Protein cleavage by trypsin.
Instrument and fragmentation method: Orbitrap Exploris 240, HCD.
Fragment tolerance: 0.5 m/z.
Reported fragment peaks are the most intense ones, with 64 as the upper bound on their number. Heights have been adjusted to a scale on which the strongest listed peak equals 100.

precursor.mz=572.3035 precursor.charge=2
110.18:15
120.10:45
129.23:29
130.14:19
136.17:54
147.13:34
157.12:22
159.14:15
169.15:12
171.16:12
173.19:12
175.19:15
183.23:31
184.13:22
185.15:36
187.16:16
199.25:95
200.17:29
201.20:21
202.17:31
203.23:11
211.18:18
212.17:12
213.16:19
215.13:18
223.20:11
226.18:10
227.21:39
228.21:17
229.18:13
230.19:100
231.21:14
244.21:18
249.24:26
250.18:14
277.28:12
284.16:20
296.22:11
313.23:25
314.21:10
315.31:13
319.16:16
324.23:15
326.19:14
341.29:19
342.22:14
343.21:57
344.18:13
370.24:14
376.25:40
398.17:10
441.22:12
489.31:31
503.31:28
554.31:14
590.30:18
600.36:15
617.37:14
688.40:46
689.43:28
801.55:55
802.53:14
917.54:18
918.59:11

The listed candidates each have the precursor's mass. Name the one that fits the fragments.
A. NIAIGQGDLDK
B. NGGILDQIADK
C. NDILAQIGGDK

C, namely NDILAQIGGDK. The matched b and y ions number 2 for A, 5 for B and 9 for C.

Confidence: 99%
Peak annotations: 129.23 [y1-H2O] | 147.13 [y1] | 202.17 [a2] | 213.16 [b2-NH3] | 230.19 [b2] | 244.21 [y2-H2O] | 315.31 [a3] | 319.16 [y3] | 326.19 [b3-NH3] | 343.21 [b3] | 376.25 [y4] | 489.31 [y5] | 600.36 [y6-NH3] | 617.37 [y6] | 688.40 [y7] | 801.55 [y8] | 802.53 [y8 13C]